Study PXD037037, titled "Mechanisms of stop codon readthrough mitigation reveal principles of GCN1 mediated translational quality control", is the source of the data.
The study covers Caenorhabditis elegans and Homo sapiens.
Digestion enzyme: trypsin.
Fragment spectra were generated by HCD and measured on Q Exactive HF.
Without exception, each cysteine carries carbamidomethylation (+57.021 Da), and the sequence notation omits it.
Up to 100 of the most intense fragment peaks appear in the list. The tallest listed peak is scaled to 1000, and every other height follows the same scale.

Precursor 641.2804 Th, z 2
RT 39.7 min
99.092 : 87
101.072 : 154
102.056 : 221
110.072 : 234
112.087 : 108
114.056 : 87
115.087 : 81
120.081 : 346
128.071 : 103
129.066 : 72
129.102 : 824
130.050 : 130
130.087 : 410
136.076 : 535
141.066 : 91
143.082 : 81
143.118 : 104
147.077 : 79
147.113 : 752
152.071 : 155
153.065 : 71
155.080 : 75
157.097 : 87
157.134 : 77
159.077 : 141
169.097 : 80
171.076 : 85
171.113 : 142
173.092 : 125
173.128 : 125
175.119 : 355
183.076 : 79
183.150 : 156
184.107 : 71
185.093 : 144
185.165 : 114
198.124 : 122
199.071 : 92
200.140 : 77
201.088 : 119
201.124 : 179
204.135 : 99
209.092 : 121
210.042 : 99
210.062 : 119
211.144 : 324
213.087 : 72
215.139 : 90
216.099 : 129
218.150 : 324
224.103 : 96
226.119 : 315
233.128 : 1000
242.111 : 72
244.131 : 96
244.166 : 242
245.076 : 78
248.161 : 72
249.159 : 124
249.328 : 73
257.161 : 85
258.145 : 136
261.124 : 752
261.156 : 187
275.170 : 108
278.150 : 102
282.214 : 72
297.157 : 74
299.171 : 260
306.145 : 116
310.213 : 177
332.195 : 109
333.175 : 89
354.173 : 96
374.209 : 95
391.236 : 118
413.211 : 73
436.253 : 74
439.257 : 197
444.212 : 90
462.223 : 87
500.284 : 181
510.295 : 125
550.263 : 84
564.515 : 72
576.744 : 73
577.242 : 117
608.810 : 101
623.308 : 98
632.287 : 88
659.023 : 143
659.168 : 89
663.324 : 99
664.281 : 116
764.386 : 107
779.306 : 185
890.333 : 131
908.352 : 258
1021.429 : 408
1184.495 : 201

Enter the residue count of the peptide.
A total of 11 residues.

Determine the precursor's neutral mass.
Take the m/z, subtract 1.00728, multiply what remains by 2, and you get 1280.546 Da.

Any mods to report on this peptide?
Modifications to report: none.

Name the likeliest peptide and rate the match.
PYIEDSDEDAK
Conf.: secure

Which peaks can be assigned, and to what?
102.056 immonium E, 129.102 y1-H2O, 130.087 y1-NH3, 136.076 immonium Y, 147.113 y1, 200.140 y2-H2O, 201.124 y2-NH3, 218.150 y2, 233.128 a2, 261.124 b2, 333.175 y3, 374.209 b3, 444.212 y4-H2O, 462.223 y4, 577.242 y5, 664.281 y6, 779.306 y7, 890.333 y8-H2O, 908.352 y8, 1021.429 y9, 1184.495 y10

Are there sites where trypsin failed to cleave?
Count: 0.

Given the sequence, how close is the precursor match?
Error in ppm: +4.2 (calculated m/z 641.2777).

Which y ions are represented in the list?
y1, y2, y3, y4, y5, y6, y7, y8, y9 and y10.